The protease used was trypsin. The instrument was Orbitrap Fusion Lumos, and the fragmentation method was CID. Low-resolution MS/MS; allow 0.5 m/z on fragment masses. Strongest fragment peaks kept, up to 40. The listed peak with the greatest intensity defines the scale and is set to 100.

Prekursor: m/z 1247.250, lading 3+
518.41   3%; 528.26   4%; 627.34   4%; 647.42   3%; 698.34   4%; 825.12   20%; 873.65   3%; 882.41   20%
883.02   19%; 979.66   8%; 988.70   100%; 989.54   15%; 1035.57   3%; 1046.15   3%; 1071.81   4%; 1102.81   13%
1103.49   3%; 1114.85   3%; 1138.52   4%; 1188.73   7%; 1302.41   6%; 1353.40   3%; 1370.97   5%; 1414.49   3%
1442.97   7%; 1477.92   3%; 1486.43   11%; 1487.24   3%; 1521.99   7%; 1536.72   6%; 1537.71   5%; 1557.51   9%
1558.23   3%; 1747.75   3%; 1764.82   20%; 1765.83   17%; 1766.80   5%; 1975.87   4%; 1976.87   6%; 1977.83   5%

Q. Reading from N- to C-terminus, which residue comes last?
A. K (lysine).

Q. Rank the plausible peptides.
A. [Acetyl]-AGVEEVAASGSHLNGDLDPDDREEGAASTAEEAAK[TMT6plex]
How sure: 99%

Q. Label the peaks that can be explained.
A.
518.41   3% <y3>; 528.26   4% <b5>; 627.34   4% <b6>; 647.42   3% <y4>; 698.34   4% <b7>; 825.12   20% <?>; 873.65   3% <?>; 882.41   20% <y15++>
883.02   19% <b18++>; 979.66   8% <y17-H2O++>; 988.70   100% <y17++>; 989.54   15% <?>; 1035.57   3% <y8>; 1046.15   3% <y18++>; 1071.81   4% <y30+++>; 1102.81   13% <y19++>
1103.49   3% <?>; 1114.85   3% <y31+++>; 1138.52   4% <?>; 1188.73   7% <y21++>; 1302.41   6% <y23++>; 1353.40   3% <b27++>; 1370.97   5% <y24++>; 1414.49   3% <y25++>
1442.97   7% <y26++>; 1477.92   3% <?>; 1486.43   11% <y27++>; 1487.24   3% <?>; 1521.99   7% <y28++>; 1536.72   6% <b16>; 1537.71   5% <b16 isotope>; 1557.51   9% <y29++>
1558.23   3% <?>; 1747.75   3% <b18-NH3>; 1764.82   20% <b18>; 1765.83   17% <b18 isotope>; 1766.80   5% <?>; 1975.87   4% <y17>; 1976.87   6% <b20>; 1977.83   5% <b20 isotope>

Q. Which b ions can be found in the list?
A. b5, b6, b7, b16, b18, b20 and b27.